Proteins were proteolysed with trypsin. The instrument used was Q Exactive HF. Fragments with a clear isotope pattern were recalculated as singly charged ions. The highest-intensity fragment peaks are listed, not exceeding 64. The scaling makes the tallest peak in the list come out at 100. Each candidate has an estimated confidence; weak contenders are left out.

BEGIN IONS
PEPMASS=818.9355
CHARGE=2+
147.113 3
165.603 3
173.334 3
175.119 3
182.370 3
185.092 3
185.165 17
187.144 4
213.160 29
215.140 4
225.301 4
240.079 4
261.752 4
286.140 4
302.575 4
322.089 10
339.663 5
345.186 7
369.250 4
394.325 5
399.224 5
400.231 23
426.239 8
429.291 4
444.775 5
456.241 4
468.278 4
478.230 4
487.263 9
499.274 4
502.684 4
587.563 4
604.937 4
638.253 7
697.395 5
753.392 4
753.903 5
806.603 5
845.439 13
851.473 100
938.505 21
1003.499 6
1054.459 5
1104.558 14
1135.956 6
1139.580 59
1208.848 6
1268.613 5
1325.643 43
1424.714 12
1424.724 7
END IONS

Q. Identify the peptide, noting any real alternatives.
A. VLVGEGGSSPGPLSPQR (confident)

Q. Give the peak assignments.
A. y1+ 175.119 | int(SP) 185.092 | a2+ 185.165 | b2+ 213.160 | int(VGE) 286.140 | b4+ 369.250 | int(LVGE) 399.224 | y3+ 400.231 | y8++ 426.239 | y4+ 487.263 | y6+ 697.395 | y8+ 851.473 | y9+ 938.505 | y12+ 1139.580 | y13+ 1268.613 | y14+ 1325.643 | y15+ 1424.714

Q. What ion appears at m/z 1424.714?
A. You are looking at y15+ at m/z 1424.714, which corresponds to the last 15 residues (VGEGGSSPGPLSPQR), charge 1+.